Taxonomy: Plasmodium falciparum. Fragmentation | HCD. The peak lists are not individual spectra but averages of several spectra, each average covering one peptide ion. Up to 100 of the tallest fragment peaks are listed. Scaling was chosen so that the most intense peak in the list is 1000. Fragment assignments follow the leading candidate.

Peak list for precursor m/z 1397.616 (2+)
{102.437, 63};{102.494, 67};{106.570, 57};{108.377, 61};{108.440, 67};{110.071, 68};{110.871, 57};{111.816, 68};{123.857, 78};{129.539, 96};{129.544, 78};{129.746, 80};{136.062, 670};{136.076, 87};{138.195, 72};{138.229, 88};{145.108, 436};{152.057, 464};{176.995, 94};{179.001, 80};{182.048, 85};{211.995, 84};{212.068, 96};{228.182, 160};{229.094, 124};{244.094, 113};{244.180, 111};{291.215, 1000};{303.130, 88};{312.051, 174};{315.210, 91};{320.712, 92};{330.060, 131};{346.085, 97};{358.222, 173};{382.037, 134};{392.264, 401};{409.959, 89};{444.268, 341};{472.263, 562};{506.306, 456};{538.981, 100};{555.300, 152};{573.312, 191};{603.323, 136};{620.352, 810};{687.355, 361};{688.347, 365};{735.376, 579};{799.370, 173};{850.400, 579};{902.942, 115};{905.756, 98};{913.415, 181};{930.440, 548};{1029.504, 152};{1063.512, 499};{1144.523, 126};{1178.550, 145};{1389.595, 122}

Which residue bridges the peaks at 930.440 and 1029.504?
The difference is 99.064, which corresponds to valine (V), residue mass 99.068.

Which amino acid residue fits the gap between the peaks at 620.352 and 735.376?
The observed gap, 115.024, agrees with the residue mass of aspartate (D), 115.027.

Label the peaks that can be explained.
291.215 -> y1 | 392.264 -> y2 | 506.306 -> y3 | 620.352 -> y4 | 735.376 -> y5 | 850.400 -> y6 | 1063.512 -> y8 | 1178.550 -> y9 | 244.180 -> b1 | 358.222 -> b2 | 472.263 -> b3 | 573.312 -> b4 | 687.355 -> b5 | 930.440 -> b7 | 1029.504 -> b8 | 1144.523 -> b9 | 603.323 -> y4-NH3 | 1389.595 -> y11-NH3 | 555.300 -> b4-H2O | 799.370 -> b6-NH3 | 913.415 -> b7-NH3 | 444.268 -> a3 | 229.094 -> int. NN | 244.094 -> int. NE | 145.108 -> intact tag

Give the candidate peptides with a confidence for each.
(+144.10)-VNNTNENVDEDNNDNVDDNNTK(+144.10) [0.99]

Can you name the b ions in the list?
b1, b2, b3, b4, b5, b7, b8 and b9.

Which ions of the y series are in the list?
y1, y2, y3, y4, y5, y6, y8 and y9.